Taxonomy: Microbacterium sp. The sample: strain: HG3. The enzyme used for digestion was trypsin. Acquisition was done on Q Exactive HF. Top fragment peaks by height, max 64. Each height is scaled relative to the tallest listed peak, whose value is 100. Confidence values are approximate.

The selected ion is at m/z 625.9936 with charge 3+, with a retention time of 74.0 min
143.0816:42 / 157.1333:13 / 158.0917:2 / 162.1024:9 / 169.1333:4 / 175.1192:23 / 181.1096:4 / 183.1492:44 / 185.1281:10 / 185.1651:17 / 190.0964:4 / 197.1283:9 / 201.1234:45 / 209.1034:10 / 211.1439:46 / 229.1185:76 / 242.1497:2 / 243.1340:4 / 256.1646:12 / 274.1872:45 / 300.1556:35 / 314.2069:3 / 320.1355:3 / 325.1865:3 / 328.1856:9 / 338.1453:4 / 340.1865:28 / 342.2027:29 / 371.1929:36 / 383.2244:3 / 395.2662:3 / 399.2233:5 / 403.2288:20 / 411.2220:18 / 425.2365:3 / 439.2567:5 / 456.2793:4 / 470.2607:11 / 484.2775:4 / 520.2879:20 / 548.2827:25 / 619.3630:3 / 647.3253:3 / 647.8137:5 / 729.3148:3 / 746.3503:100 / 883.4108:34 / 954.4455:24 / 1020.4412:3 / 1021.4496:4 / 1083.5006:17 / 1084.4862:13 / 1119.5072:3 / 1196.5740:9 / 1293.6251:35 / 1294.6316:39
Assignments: y1+ at 175.1192, y2+ at 274.1872, y3+ at 403.2288, y6+ at 746.3503, y7+ at 883.4108, y8+ at 954.4455, y10+ at 1196.5740, y11+ at 1293.6251, b2+ at 143.0816, b3+ at 256.1646, b4+ at 371.1929, b5+ at 484.2775, y1-NH3+ at 158.0917, a5+ at 456.2793, internal AI-CO at 157.1333, internal VP-CO at 169.1333, internal AH-CO at 181.1096, internal PL-CO at 183.1492, internal AI at 185.1281, internal VP at 197.1283, internal ID-CO at 201.1234, internal AH at 209.1034, internal PL at 211.1439, internal ID at 229.1185, internal LE at 243.1340, internal AID at 300.1556, internal EAH-H2O at 320.1355, internal DLV at 328.1856, internal EAH at 338.1453, internal PLE at 340.1865, internal IDL at 342.2027, internal PLEA at 411.2220, internal DLVP at 425.2365, internal VPLE at 439.2567, internal PLEAH at 548.2827, y11+ isotope at 1294.6316
Proposed peptide: AAIDLVPLEAHPMDEVR
Match confidence: 99%
Competing matches: none
Intensity explained: 86% | Neutral mass: 1874.959 Da | Order not fixed by the main ion series: L8-E9, P12-D14